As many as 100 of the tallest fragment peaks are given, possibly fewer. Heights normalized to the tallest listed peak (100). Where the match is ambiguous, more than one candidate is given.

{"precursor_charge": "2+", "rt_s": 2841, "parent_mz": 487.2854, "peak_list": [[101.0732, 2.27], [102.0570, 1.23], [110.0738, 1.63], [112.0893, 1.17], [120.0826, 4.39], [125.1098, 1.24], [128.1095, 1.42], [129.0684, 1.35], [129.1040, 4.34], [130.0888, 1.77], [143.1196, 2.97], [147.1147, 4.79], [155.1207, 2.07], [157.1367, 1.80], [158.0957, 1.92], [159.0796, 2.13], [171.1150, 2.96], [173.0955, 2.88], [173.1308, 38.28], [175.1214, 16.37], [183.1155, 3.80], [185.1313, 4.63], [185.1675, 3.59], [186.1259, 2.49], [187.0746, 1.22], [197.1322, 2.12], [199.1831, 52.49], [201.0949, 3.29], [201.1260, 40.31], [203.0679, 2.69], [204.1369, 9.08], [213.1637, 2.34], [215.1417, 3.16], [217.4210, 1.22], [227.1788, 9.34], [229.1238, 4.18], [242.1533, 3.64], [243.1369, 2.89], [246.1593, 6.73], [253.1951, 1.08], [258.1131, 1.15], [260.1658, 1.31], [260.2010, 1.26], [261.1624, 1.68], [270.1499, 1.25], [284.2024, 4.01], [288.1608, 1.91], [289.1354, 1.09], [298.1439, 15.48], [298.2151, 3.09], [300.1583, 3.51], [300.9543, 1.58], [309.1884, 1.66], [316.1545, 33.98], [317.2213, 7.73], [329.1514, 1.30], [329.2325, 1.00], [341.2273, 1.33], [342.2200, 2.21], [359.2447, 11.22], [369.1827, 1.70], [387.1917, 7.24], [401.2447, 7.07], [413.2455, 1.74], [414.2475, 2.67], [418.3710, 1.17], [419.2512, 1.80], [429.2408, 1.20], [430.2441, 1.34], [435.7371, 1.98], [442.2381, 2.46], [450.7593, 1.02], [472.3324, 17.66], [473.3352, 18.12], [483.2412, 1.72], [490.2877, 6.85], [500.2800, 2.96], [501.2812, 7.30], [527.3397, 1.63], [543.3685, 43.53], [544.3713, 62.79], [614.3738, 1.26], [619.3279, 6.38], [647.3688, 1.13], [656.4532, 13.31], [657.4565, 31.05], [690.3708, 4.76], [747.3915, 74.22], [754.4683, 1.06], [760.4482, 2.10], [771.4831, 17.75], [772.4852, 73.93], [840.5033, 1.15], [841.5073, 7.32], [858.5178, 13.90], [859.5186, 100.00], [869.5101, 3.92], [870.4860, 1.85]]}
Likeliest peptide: LIGAEALMR, 95%
Modified residues: none; Elemental formula: C42H76N12O12S; Theoretical neutral mass: 972.5426 Da; Share of listed intensity explained: 20%; Bond coverage: 6 of 8; Residues whose order the peaks leave open: L7-M8
Identified fragments: 747.39 = y7, 199.18 = a2, 175.12 = y1, 227.18 = b2, 490.29 = y4, 619.33 = y5, 690.37 = y6, 284.20 = b3, 158.10 = y1-NH3, 419.25 = y3, 102.06 = immonium E, 112.09 = immonium R-NH3, 289.14 = y2-NH3
Another precursor seems to contribute: ISDIALIAR/2 at m/z 486.30, with 201.13 = b2, 246.16 = y2, 316.15 = b3, 359.24 = y3, 429.24 = b4, 472.33 = y4, 500.28 = b5, 543.37 = y5, 656.45 = y6, 771.48 = y7, 858.52 = y8

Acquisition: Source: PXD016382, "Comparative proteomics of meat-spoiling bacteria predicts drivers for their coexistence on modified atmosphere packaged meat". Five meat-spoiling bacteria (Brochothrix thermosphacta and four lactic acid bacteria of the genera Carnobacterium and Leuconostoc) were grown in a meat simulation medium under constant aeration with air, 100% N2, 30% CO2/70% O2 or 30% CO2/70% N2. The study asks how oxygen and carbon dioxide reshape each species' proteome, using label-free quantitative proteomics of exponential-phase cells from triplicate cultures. Recorded for this sample: material: bacterial cells; medium: meat simulation medium; time: exponential growth phase. Enzymatic digestion was performed using trypsin. MS/MS on Q Exactive HF-X, fragmentation by HCD.